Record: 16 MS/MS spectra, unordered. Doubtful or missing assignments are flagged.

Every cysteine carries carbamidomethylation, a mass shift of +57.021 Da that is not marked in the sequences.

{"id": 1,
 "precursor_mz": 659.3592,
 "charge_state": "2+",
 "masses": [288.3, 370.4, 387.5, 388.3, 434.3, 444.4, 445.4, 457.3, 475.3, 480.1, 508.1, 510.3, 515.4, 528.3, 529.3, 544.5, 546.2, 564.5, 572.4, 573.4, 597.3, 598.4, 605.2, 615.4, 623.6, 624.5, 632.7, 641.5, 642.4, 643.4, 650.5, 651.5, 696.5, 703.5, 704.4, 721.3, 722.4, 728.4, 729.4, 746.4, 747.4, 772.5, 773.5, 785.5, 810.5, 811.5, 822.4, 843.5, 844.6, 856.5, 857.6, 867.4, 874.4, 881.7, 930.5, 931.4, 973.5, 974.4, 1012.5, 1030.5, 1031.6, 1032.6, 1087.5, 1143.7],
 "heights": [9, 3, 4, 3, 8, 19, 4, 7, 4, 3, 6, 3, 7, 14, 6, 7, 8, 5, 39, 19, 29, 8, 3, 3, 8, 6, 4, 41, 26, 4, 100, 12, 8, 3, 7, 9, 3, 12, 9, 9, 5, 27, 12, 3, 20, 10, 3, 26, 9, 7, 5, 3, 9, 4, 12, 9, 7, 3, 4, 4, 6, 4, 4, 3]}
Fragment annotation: y2 at 288.3, y4 at 444.4, y4 13C at 445.4, b5-H2O at 457.3, b5 at 475.3, y5 at 515.4, b6-H2O at 528.3, b6 at 546.2, y6 at 572.4, y6 13C at 573.4, b7-H2O or y7-H2O at 641.5, precursor-H2O++ at 650.5, b8-H2O at 728.4, b8 at 746.4, b8 13C at 747.4, y8 at 772.5, y8 13C at 773.5, b9-H2O at 785.5, y9 at 843.5, y9 13C at 844.6, b10-H2O at 856.5, b10 at 874.4, y10 at 930.5, b12-H2O at 1012.5, b12 at 1030.5, y11 at 1031.6, y11 13C at 1032.6, b13 at 1143.7
Proposed peptide: ATNTSALSGAGVLR
ID confidence: 98%
Mods: none; Error: -0.7 ppm; Share of listed intensity explained: 62%; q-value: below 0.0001; Order taken from the database: A1-N3, L7-S8, G11-V12

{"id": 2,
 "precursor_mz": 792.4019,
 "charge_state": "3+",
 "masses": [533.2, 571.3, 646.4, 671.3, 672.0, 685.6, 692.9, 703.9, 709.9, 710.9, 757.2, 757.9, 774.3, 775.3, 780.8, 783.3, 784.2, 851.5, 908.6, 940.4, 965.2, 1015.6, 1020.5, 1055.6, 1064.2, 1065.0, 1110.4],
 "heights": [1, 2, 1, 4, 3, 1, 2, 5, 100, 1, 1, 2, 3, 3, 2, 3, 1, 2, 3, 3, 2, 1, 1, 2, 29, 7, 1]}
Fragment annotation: y20+++ at 709.9, y17++ at 908.6, y20++ at 1064.2
Proposed peptide: TFPTINPATGEVICQVAEGDKK
ID confidence: 60%

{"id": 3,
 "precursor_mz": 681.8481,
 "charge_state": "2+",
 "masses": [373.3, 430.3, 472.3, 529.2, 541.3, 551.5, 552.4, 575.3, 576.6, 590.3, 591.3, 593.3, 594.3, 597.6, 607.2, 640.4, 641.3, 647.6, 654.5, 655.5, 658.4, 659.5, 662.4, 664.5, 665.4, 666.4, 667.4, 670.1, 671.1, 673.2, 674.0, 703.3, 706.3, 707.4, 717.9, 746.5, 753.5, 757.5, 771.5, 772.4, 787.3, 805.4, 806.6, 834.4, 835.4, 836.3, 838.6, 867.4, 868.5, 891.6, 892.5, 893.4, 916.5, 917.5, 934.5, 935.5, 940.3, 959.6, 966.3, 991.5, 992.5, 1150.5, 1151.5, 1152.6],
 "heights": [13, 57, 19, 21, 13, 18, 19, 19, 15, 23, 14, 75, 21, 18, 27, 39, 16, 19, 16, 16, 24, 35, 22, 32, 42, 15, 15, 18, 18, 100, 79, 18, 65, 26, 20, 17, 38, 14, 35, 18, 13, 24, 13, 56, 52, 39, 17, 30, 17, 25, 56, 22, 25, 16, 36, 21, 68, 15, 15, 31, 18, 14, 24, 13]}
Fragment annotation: b4 at 430.3, b5 at 529.2, y11++ at 575.3, y6 at 590.3, precursor-H2O++ at 673.2, y7 at 703.3, y8 at 834.4, y9-NH3 at 916.5, y9-NH3 13C at 917.5
Proposed peptide: VNDTVMLDIGTGK
ID confidence: 65%

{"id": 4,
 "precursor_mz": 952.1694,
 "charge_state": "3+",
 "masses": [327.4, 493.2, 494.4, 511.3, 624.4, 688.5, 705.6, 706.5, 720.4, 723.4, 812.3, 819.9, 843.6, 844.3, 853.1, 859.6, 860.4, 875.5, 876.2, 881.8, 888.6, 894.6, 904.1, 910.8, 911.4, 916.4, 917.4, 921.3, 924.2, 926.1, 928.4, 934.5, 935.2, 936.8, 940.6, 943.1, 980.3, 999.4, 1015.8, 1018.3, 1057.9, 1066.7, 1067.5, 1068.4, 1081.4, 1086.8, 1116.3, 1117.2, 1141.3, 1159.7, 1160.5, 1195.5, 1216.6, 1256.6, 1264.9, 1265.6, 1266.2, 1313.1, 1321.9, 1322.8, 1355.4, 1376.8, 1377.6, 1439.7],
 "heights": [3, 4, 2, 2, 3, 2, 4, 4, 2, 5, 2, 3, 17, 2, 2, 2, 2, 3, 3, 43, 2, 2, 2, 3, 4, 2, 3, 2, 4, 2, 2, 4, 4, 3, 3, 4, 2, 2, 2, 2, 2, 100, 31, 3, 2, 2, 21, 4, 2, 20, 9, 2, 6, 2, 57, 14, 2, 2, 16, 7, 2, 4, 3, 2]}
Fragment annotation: b3 at 327.4, b6 at 624.4, b7-NH3 at 706.5, b7 at 723.4, y25+++ at 843.6, y8 at 875.5, y26+++ at 881.8, y20++ at 1018.3, y21++ at 1066.7, y22++ at 1116.3, y23++ at 1159.7, y25++ at 1264.9, y26++ at 1321.9
Proposed peptide: LVNPLSVPLTGGSLCMEGPGMVKPSSVK
ID confidence: 90%
Mods: only the fixed ones; Error: +2.1 ppm; Share of listed intensity explained: 62%; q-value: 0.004; Order taken from the database: L1-V2, P4-L5, L9-G20, M21-K28

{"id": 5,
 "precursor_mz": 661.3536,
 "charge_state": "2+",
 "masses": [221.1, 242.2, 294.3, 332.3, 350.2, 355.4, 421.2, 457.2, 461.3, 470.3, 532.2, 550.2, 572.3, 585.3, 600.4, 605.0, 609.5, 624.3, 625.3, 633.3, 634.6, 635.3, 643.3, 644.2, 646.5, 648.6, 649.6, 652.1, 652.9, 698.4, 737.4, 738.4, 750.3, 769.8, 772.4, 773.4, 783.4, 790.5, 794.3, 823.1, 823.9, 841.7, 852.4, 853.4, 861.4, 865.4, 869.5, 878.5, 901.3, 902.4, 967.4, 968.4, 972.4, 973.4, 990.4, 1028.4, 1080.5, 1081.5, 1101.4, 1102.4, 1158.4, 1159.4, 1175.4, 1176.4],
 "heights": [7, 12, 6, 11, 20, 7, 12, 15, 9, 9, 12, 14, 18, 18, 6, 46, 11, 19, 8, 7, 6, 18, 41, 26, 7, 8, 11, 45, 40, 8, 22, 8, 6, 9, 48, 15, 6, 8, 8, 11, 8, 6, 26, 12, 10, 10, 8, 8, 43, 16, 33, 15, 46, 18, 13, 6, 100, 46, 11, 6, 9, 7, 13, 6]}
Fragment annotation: b2 at 242.2, y3 at 332.3, b3 at 355.4, y4 at 461.3, b4 at 470.3, b5 at 585.3, y10++ at 605.0, y5 at 624.3, y5 13C at 625.3, precursor-H2O++ at 652.1, b6 at 698.4, y6 at 737.4, y6 13C at 738.4, y7 at 852.4, y7 13C at 853.4, b7 at 861.4, y8 at 967.4, y8 13C at 968.4, b8-H2O at 972.4, b8-H2O 13C at 973.4, b8 at 990.4, y9 at 1080.5, y9 13C at 1081.5
Proposed peptide: LKLDDIYEGQK
ID confidence: 99%
Mods: none; Error: +0.1 ppm; Share of listed intensity explained: 50%; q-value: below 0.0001; Order taken from the database: G9-K11

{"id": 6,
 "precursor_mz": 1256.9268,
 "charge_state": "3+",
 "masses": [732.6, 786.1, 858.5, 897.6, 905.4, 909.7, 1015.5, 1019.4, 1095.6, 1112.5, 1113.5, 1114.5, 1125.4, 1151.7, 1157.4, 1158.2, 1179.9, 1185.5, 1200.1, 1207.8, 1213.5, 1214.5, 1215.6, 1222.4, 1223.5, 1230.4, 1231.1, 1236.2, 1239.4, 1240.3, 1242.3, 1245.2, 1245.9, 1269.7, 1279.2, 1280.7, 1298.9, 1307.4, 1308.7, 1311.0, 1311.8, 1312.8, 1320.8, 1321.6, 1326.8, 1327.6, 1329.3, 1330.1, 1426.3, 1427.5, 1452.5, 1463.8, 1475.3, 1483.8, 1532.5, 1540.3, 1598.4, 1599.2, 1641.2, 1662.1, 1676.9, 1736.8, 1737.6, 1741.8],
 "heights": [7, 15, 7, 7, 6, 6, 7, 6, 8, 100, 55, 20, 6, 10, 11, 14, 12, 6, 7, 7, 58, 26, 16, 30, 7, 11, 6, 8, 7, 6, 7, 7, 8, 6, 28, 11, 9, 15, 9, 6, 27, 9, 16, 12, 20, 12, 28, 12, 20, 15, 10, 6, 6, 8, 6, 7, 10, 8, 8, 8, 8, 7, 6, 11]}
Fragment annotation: y9 at 1015.5, b9 at 1019.4, y10 at 1112.5, y10 13C at 1113.5, y30+++ at 1157.4, y11 at 1213.5, y11 13C at 1214.5, b21++ at 1222.4, b22-H2O++ at 1269.7, y12 at 1326.8, y12 13C at 1327.6, b23++ at 1329.3, b25++ or y25++ at 1426.3, y13 at 1463.8, y26++ at 1483.8, y27++ at 1540.3, y29++ at 1662.1, b30++ at 1676.9
Proposed peptide: EAVFENLDTGEKETFTYSMLHLTPPMSAPDELR
ID confidence: 90%
Mods: none; Error: -3.0 ppm; Share of listed intensity explained: 47%; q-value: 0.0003; Order taken from the database: E1-V3, E5-N6, D8-T9, G10-L20, P25-D30, E31-R33

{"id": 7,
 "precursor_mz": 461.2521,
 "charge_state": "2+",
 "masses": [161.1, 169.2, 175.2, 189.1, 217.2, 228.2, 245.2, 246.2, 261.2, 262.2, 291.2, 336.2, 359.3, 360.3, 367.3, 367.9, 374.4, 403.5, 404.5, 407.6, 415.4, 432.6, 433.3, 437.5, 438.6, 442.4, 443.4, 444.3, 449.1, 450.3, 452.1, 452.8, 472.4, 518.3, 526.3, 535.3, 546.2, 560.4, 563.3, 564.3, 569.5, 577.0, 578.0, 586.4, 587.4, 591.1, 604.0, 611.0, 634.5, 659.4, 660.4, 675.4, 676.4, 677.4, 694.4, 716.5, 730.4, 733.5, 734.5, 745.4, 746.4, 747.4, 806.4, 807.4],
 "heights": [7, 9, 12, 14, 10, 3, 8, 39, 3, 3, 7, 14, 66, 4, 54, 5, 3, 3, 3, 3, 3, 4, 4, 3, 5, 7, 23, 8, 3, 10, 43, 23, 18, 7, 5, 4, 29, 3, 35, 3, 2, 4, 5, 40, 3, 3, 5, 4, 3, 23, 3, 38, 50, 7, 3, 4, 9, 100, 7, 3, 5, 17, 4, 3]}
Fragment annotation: a2 at 161.1, y1 at 175.2, b2 at 189.1, y2-H2O at 228.2, y2 at 246.2, b3 at 336.2, y3 at 359.3, y3 13C at 360.3, y6++ at 367.3, b4 at 450.3, precursor-H2O++ at 452.1, y4 at 472.4, a5 at 535.3, b5-NH3 at 546.2, b5 at 563.3, b5 13C at 564.3, y5 at 586.4, y5 13C at 587.4, b6-NH3 at 659.4, b6-NH3 13C at 660.4, b6 at 676.4, b6 13C at 677.4, y6-NH3 at 716.5, b7-NH3 at 730.4, y6 at 733.5, y6 13C at 734.5, b7 at 747.4
Proposed peptide: GMFNLIAR
ID confidence: 99%
Mods: none; Error: -0.6 ppm; Share of listed intensity explained: 72%; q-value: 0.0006; Order taken from the database: G1-M2

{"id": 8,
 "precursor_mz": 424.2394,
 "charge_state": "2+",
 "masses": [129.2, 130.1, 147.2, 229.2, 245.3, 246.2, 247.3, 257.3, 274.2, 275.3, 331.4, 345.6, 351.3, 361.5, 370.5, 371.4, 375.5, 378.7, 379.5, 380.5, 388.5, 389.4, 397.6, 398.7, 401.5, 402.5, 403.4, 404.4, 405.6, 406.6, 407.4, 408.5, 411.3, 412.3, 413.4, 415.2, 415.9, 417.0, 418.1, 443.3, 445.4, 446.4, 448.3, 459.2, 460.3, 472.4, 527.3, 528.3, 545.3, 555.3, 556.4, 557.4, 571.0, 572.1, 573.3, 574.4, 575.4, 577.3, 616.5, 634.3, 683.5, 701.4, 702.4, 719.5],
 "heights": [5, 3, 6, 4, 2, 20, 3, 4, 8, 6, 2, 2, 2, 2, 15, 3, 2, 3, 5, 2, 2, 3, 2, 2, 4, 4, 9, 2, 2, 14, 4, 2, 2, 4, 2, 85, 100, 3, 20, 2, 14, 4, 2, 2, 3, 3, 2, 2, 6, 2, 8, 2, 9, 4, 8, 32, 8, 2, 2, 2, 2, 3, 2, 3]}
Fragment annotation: y1-H2O at 129.2, y1 at 147.2, a2 at 246.2, b2 at 274.2, y2 at 275.3, b3 at 403.4, b3 13C at 404.4, precursor-H2O++ at 415.2, y4 at 445.4, y4 13C at 446.4, b4 at 460.3, a5 at 545.3, b5-H2O at 555.3, b5 at 573.3, y5 at 574.4, y5 13C at 575.4, b6 at 701.4, b6 13C at 702.4
Proposed peptide: CLEGIKK
ID confidence: 95%
Mods: only the fixed ones; Error: +1.1 ppm; Share of listed intensity explained: 45%; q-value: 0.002; Order taken from the database: C1-L2

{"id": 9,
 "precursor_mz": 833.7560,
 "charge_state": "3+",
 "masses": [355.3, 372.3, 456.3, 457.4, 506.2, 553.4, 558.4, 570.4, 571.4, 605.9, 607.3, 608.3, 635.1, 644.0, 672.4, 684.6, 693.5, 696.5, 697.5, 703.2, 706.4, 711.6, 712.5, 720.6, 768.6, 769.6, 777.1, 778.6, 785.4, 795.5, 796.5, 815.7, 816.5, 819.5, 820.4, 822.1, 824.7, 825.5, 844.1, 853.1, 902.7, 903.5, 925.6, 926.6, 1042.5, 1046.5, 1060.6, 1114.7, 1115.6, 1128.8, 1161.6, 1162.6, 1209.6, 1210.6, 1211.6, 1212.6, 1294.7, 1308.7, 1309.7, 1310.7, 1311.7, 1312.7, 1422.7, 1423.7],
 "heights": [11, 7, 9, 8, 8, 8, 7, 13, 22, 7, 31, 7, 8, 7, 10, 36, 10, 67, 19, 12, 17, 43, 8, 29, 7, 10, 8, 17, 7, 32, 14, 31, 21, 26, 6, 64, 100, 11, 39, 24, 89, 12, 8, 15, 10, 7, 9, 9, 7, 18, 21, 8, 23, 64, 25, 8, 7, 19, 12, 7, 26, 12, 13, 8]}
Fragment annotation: y4 at 372.3, y12++ at 607.3, b13-H2O++ at 635.1, b13++ at 644.0, b14-H2O++ at 684.6, b14++ at 693.5, y7 at 696.5, y7 13C at 697.5, b16-H2O++ or y8-NH3 at 778.6, b8 at 785.4, y8 at 795.5, y8 13C at 796.5, b17-H2O++ at 844.1, b17++ at 853.1, b18++ at 902.7, y9 at 926.6, y11 at 1114.7, y11 13C at 1115.6, b23++ at 1128.8
Proposed peptide: LTWGGVGNPSSETVSTMVPLNGAPK
ID confidence: 90%
Mods: none; Error: -0.5 ppm; Share of listed intensity explained: 36%; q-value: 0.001; Order taken from the database: L1-N8, P9-T13, S15-T16, P19-N21, G22-A23, P24-K25

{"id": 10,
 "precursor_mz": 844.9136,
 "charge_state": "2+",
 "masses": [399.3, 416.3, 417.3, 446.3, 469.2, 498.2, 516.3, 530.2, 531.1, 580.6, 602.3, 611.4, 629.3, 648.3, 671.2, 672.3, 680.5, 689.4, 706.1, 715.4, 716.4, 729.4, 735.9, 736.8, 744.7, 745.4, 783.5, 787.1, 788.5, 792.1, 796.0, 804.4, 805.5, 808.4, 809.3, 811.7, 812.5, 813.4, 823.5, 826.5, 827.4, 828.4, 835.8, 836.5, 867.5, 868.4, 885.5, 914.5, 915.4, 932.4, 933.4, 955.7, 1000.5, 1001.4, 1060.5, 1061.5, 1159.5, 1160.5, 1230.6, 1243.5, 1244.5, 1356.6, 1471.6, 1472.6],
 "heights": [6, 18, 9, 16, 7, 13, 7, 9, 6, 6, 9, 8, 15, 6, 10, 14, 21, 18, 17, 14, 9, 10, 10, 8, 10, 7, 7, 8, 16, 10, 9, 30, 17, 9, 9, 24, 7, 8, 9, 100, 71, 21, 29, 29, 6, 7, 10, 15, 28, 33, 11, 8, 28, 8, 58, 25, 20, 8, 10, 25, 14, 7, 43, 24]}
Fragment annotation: y4 at 446.3, b5 at 530.2, y10++ at 580.6, b6 at 629.3, y6-NH3 at 672.3, y12++ at 680.5, y6 at 689.4, a7 at 729.4, y14++ at 788.5, y7 at 804.4, y7 13C at 805.5, precursor-H2O++ at 835.8, b8-H2O at 867.5, b8-NH3 at 868.4, b8 at 885.5, y8-NH3 at 915.4, y8 at 932.4, y8 13C at 933.4, b9 at 1000.5, b9 13C at 1001.4, y9 at 1060.5, y9 13C at 1061.5, y10 at 1159.5, y10 13C at 1160.5, y11 at 1230.6, b11 at 1243.5, b11 13C at 1244.5, b12 at 1356.6, b13 at 1471.6, b13 13C at 1472.6
Proposed peptide: LSEEAVKQDQDLDAK
ID confidence: 90%
Mods: none; Error: -8.2 ppm; Share of listed intensity explained: 52%; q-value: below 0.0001; Order taken from the database: S2-E3, Q10-D11, A14-K15

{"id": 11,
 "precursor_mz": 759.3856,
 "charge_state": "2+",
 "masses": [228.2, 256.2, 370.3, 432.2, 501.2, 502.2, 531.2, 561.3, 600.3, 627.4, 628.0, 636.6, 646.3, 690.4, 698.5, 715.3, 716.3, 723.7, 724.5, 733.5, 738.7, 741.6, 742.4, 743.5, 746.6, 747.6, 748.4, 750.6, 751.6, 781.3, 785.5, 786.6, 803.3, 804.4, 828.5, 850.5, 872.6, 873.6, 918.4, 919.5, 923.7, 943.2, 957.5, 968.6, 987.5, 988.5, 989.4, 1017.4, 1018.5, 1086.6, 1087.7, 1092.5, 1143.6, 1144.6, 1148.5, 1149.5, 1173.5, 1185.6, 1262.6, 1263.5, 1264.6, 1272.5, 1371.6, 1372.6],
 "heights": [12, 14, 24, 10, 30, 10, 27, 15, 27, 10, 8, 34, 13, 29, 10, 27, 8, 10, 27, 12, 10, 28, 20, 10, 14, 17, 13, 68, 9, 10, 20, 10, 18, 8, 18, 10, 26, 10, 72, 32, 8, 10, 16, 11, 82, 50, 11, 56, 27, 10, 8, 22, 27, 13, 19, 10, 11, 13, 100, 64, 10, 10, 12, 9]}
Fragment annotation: y2-H2O at 228.2, b4 at 432.2, b5 at 531.2, y12++ at 636.6, b6 at 646.3, b7-H2O at 715.3, precursor-H2O++ at 750.6, y7 at 785.5, y7 13C at 786.6, y8 at 872.6, y8 13C at 873.6, y9 at 987.5, y9 13C at 988.5, y10 at 1086.6, y10 13C at 1087.7, y11 at 1143.6, y11 13C at 1144.6, b11 at 1173.5, b12 at 1272.5, b13 at 1371.6, b13 13C at 1372.6
Proposed peptide: DMQGVDSPVMLVVK
ID confidence: 99%
Mods: none; Error: -4.1 ppm; Share of listed intensity explained: 35%; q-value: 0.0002; Order taken from the database: D1-M2, P8-L11

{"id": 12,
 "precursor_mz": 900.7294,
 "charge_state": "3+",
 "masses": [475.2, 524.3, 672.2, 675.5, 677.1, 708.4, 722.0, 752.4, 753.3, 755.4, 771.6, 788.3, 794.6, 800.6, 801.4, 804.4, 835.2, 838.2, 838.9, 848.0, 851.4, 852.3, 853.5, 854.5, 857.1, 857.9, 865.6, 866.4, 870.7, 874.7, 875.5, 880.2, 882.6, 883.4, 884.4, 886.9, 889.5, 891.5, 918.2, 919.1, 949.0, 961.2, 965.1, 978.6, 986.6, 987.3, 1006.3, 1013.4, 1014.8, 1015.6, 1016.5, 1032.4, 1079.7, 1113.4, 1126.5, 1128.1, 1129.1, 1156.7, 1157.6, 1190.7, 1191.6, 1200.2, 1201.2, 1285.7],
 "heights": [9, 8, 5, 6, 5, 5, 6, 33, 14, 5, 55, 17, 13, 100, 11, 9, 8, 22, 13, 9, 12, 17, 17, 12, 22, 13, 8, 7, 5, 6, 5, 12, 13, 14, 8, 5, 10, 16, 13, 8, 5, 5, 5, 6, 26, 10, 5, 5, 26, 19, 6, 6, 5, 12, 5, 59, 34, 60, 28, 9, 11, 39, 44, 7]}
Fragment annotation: y4 at 475.2, b7 at 672.2, y6 at 675.5, b13++ at 722.0, y19+++ at 752.4, y20+++ at 771.6, y13++ at 788.3, y21+++ at 800.6, y7 at 804.4, b15++ at 835.2, y22+++ at 838.2, y14++ at 853.5, y23+++ at 857.1, y15++ at 918.2, b17++ at 949.0, y16++ at 986.6, b18++ at 1013.4, y17++ at 1014.8, y9 at 1032.4, y18++ at 1079.7, b20++ at 1113.4, b11 at 1126.5, y19++ at 1128.1, y20++ at 1156.7, b22-H2O++ at 1190.7, y21++ at 1200.2
Proposed peptide: MGISGPEGHEMCRPEEVEAEATQR
ID confidence: 99%
Mods: only the fixed ones; Error: -2.7 ppm; Share of listed intensity explained: 57%; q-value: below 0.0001; Order taken from the database: C12-R13, P14-E15, E16-V17, A19-E20, A21-R24

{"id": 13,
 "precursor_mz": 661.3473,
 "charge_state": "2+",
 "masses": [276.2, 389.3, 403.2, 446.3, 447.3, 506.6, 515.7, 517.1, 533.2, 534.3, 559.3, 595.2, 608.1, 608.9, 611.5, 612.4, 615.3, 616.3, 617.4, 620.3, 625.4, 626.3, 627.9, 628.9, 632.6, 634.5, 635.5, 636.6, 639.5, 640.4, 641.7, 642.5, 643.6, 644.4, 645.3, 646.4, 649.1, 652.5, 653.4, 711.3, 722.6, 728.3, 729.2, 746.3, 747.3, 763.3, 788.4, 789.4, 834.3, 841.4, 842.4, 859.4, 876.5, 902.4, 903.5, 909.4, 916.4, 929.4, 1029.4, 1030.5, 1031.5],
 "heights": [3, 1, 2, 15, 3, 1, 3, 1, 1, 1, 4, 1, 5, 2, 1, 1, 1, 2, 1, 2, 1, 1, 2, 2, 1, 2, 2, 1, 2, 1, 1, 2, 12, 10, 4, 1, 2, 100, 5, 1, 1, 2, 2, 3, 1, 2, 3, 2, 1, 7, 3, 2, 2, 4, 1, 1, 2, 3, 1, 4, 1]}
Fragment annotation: y2 at 276.2, y4 at 446.3, y4 13C at 447.3, y9++ at 515.7, y5 at 559.3, precursor-H2O++ at 652.5, b6-NH3 at 746.3, b6-NH3 13C at 747.3, y7 at 788.4, y7 13C at 789.4, b7-NH3 at 859.4, y8 at 902.4, y8 13C at 903.5, y9 at 1030.5, y9 13C at 1031.5
Proposed peptide: QYQNQTIGLTR
ID confidence: 99%
Mods: none; Error: +1.1 ppm; Share of listed intensity explained: 58%; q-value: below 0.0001; Order taken from the database: Q1-Y2, Q5-T6, G8-L9, T10-R11

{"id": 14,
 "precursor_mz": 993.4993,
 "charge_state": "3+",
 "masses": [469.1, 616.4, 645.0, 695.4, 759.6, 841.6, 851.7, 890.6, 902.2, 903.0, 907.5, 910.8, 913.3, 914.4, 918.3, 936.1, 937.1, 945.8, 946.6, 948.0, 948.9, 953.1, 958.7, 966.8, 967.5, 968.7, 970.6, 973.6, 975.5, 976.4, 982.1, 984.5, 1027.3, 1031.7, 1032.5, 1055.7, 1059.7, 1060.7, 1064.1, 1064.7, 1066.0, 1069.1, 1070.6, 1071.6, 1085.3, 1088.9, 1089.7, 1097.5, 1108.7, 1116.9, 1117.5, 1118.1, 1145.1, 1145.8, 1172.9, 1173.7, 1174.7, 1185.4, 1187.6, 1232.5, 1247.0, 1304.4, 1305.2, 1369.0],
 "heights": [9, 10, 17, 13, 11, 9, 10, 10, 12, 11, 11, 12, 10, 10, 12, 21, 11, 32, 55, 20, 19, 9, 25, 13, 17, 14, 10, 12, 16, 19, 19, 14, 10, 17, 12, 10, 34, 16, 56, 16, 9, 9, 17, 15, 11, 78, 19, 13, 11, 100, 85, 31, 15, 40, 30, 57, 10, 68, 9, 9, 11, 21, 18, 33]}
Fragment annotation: b4-H2O at 469.1, y17++ at 945.8, b8 at 975.5, y8 at 976.4, y19++ at 1059.7, b9-H2O at 1070.6, y20++ at 1116.9, y21++ at 1172.9, y10 at 1232.5, y22++ at 1247.0, y23++ at 1304.4, y24++ at 1369.0
Proposed peptide: EIEDFLNNISTSVQGVQQELQTETKK
ID confidence: 99%
Mods: none; Error: -4.0 ppm; Share of listed intensity explained: 24%; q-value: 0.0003; Order taken from the database: E1-I2, S10-V16, E19-K26

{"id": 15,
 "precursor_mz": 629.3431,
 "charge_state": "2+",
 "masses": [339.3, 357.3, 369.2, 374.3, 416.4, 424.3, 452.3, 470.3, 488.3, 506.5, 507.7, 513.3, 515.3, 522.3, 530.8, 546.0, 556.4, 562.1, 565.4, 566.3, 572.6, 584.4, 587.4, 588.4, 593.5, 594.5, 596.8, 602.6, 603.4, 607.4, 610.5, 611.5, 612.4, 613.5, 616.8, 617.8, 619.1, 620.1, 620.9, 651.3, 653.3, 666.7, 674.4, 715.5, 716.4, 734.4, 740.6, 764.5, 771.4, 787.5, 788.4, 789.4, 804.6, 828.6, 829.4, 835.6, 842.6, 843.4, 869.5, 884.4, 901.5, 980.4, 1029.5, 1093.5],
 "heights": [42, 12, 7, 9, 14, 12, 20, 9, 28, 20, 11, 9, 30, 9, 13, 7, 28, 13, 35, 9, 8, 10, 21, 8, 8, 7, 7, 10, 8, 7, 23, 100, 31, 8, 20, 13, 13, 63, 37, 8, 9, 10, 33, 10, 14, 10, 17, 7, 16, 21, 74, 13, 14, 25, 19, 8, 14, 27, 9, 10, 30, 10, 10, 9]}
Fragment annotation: b3-H2O at 339.3, b3 at 357.3, y3 at 416.4, b4-H2O at 452.3, b4 at 470.3, b5 at 584.4, precursor-H2O++ at 620.1, y5 at 674.4, y6-NH3 at 771.4, y6 at 788.4, y6 13C at 789.4, y7-NH3 at 884.4, y7 at 901.5, b8-H2O at 980.4
Proposed peptide: ENLINEERLK
ID confidence: 99%
Mods: none; Error: -0.6 ppm; Share of listed intensity explained: 30%; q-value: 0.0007; Order taken from the database: E1-L3, R8-K10

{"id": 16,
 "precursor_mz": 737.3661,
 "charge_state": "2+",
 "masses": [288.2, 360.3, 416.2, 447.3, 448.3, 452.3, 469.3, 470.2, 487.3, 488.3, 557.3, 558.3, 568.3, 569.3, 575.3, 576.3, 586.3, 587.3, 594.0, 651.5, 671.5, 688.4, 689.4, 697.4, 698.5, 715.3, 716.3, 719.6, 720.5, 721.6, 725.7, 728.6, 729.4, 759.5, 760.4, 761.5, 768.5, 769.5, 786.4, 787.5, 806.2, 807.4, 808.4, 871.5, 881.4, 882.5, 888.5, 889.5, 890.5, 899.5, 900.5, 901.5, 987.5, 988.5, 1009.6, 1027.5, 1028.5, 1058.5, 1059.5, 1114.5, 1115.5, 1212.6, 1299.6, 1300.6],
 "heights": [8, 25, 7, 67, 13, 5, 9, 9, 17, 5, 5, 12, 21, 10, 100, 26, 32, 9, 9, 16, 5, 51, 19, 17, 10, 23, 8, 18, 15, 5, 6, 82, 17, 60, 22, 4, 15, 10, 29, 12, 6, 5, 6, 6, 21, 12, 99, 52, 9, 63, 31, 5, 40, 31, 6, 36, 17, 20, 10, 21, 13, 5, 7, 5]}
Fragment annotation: b3 at 288.2, y3 at 360.3, b4 at 416.2, y4 at 447.3, y4 13C at 448.3, b5-H2O at 469.3, b5 at 487.3, b5 13C at 488.3, y5-H2O at 557.3, a6 or y5-NH3 at 558.3, b6-H2O at 568.3, y5 at 575.3, y5 13C at 576.3, b6 at 586.3, b6 13C at 587.3, y11++ at 594.0, y12++ at 651.5, y6-NH3 at 671.5, y6 at 688.4, y6 13C at 689.4, b7-H2O at 697.4, b7-H2O 13C at 698.5, b7 at 715.3, b7 13C at 716.3, precursor-H2O++ at 728.6, y7 at 759.5, y7 13C at 760.4, b8-H2O at 768.5, b8-H2O 13C at 769.5, b8 at 786.4, b8 13C at 787.5, b9-H2O at 881.4, b9-H2O 13C at 882.5, y8 at 888.5, y8 13C at 889.5, b9 at 899.5, b9 13C at 900.5, y9 at 987.5, y9 13C at 988.5, b10-H2O at 1009.6, b10 at 1027.5, b10 13C at 1028.5, y10 at 1058.5, y10 13C at 1059.5, b11 at 1114.5, b11 13C at 1115.5, b13 at 1299.6, b13 13C at 1300.6
Proposed peptide: TADQAVEAIQSGQR
ID confidence: 99%
Mods: none; Error: -2.9 ppm; Share of listed intensity explained: 90%; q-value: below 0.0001; Order taken from the database: T1-A2, G12-Q13

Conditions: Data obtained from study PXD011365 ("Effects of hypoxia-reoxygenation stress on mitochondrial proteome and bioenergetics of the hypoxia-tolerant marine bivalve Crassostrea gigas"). The sample under study is from Magallana gigas. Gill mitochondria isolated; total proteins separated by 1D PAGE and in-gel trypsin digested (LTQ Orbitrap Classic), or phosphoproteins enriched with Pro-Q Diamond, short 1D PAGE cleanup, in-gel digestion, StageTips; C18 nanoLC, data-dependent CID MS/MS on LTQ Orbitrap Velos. Peptides were produced with trypsin as the protease. MS2 resolution: low (0.5 m/z tolerance).